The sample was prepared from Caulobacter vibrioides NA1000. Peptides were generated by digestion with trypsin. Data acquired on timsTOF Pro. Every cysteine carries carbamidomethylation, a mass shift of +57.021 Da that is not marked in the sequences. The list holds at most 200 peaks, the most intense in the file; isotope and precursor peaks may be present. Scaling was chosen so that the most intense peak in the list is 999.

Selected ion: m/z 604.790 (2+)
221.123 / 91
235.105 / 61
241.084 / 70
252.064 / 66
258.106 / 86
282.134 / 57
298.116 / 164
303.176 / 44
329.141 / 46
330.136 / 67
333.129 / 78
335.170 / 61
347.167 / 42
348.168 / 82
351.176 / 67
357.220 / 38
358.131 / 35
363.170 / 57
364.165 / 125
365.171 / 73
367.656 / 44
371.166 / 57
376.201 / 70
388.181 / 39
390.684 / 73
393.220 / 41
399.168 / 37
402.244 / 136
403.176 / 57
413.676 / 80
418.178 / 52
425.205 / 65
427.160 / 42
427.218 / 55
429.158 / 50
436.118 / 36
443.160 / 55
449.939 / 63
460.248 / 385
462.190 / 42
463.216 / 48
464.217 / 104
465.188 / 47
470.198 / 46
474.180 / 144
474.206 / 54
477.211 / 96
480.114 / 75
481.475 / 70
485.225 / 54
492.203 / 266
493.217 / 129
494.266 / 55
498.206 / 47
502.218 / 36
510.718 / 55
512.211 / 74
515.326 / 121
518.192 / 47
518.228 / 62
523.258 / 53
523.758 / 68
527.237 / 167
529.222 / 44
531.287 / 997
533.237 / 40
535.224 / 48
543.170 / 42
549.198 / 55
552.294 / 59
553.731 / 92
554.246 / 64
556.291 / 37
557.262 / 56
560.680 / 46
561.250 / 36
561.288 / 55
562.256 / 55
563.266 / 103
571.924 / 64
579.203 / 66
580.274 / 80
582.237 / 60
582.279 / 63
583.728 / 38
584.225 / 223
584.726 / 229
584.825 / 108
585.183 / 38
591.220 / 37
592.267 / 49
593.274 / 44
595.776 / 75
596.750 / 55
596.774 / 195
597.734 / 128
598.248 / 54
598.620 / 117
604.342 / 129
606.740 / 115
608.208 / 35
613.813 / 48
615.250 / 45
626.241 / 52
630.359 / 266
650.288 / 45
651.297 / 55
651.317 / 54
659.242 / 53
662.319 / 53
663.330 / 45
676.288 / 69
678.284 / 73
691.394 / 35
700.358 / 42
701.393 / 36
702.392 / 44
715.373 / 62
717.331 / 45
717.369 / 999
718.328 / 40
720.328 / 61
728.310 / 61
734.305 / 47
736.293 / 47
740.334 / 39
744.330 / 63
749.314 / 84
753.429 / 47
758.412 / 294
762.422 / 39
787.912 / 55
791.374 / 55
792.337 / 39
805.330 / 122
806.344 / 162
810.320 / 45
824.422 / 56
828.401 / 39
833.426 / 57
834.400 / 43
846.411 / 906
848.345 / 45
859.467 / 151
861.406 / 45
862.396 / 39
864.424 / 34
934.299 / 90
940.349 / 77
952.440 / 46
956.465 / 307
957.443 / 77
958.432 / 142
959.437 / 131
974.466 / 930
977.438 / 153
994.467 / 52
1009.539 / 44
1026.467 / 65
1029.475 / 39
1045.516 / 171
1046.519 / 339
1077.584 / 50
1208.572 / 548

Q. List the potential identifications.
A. YAQEWALDGR
Assignment confidence: very strong
Next best: none

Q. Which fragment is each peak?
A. 235.105: b2; 258.106: int. QE; 330.136: y3-NH3; 335.170: a3; 347.167: y3; 363.170: b3; 460.248: y4; 474.206: b4-H2O; 492.203: b4; 523.258: y9²⁺; 523.758: y9²⁺ M+1; 531.287: y5; 595.776: precursor-H2O²⁺; 650.288: a5; 678.284: b5; 717.369: y6; 749.314: b6; 828.401: y7-H2O; 846.411: y7; 862.396: b7; 956.465: y8-H2O; 957.443: y8-NH3; 974.466: y8; 977.438: b8; 1045.516: y9; 1208.572: precursor

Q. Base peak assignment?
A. What appears at m/z 717.369 is y6, namely the last 6 residues (WALDGR), charge 1+.